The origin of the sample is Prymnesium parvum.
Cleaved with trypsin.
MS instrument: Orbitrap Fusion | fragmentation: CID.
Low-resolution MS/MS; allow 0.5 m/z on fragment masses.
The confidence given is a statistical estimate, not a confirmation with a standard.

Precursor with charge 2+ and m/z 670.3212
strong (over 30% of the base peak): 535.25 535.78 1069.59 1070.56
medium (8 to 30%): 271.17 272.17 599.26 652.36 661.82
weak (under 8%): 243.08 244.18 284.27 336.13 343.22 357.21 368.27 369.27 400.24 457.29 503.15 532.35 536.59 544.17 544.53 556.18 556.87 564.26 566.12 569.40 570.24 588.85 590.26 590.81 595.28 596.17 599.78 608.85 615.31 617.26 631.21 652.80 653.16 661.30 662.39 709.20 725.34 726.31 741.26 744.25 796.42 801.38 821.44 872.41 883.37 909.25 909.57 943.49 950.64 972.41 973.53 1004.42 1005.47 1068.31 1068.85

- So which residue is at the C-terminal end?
  The residue is arginine (R).

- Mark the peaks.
  272.17: y2 +PR; 457.29: y5 +GGA; 544.17: y6 +S; 615.31: y7 +A; 972.41: y10 +PME; 1069.59: y11 +P; 535.25: y11(2+); 599.26: y12(2+) +Q; 271.17: b3 +AAQ; 368.27: b4 +P; 596.17: b6 +PM; 725.34: b7 +E; 590.26: y12-18(2+); 661.30: precursor-18(2+); 973.53: y10 isotope; 1070.56: y11 isotope

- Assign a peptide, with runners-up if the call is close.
  AAQPPMEASGGAPR
Conf.: confident